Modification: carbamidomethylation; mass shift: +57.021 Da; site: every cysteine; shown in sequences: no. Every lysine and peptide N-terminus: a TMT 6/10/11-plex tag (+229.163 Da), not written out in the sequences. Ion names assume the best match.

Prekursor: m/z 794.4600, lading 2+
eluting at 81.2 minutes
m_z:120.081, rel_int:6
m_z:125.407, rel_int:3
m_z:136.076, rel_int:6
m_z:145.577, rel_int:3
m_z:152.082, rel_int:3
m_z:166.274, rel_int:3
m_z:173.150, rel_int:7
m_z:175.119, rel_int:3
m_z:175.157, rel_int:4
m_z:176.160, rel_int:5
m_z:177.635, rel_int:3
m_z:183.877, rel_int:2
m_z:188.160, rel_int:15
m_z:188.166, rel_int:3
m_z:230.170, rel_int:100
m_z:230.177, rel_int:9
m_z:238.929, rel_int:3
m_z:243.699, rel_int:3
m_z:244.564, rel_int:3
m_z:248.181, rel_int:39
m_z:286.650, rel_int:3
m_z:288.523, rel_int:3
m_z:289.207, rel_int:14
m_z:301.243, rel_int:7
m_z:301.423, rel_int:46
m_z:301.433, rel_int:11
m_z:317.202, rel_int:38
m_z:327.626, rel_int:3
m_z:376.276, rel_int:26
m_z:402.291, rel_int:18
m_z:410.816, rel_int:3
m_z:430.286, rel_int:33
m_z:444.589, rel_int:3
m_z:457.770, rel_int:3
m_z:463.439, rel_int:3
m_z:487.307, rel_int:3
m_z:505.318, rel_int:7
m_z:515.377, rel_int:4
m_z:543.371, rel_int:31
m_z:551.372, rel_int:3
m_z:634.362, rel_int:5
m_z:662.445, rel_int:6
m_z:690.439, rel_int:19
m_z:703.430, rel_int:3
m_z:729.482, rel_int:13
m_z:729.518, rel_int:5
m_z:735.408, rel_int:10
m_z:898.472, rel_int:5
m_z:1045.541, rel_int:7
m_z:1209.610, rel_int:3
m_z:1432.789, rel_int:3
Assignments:
376.276 y_1+ +K
505.318 y_2+ +E
634.362 y_3+ +E
735.408 y_4+ +T
898.472 y_5+ +Y
1045.541 y_6+ +F
317.202 b_1+ +S
430.286 b_2+ +L
543.371 b_3+ +L
690.439 b_4+ +F
487.307 y_2-H2O+
289.207 a_1+
402.291 a_2+
515.377 a_3+
662.445 a_4+
120.081 Imm-F
136.076 Imm-Y
230.170 cleaved tag
Rank 1: SLLFYTEEK (very strong)
Modified residues: only the fixed ones; Monoisotopic mass: 1586.8962 Da; Error: +5.8 ppm; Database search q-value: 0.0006; From protein: MKIAA0297 protein (Tecpr2, Q6ZQE1); Observed mass: 1586.905 Da

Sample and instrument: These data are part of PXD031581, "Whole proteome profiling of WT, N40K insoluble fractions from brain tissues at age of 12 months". Material from Mus musculus was analysed. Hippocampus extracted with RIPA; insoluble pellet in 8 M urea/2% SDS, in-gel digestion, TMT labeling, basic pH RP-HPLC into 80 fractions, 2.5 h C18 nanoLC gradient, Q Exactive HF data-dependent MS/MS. Experimental condition: run type: fraction series; material: hippocampus; time: 12 months of age; extract: RIPA-insoluble fraction (8 M urea, 2% SDS); tmt mix: wild type and N40K transgenic; fraction: 25. For digestion, trypsin was used. Mass spectrometer: Q Exactive HF. Fragmentation method: HCD.